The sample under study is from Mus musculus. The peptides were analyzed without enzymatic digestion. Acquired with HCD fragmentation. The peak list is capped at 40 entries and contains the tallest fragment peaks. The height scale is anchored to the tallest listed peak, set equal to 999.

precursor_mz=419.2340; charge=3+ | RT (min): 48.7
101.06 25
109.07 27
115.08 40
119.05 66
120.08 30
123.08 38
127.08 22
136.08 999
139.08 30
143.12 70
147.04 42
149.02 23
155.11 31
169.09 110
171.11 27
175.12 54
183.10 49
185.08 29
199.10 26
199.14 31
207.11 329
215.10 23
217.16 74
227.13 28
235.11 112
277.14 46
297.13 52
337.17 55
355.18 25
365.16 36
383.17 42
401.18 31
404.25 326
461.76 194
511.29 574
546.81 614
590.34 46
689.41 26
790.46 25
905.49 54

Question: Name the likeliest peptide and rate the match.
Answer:
- YAVDTVLRYR (near certain)

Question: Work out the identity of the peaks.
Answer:
Imm-Y	136.08
y9²⁺	546.81
y8²⁺	511.29
a2	207.11
y6²⁺	404.25
y7²⁺	461.76
b2	235.11
int. AV-CO	143.12
y1	175.12
y7-NH3	905.49
y4-NH3	590.34
int. AV	171.11
y5-NH3	689.41
y6-NH3	790.46
int. VD	215.10

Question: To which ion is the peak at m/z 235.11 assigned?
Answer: The ion observed at m/z 235.11 is b2. It represents the first 2 residues (YA), charge 1+.

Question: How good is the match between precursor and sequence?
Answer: Computed m/z 419.2313, giving +6.4 ppm error.

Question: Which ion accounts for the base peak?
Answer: The signal at m/z 136.08 corresponds to Imm-Y, namely the immonium ion of tyrosine.

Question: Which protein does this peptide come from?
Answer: Brevican core protein (Bcan, Q61361), residues 810 to 819.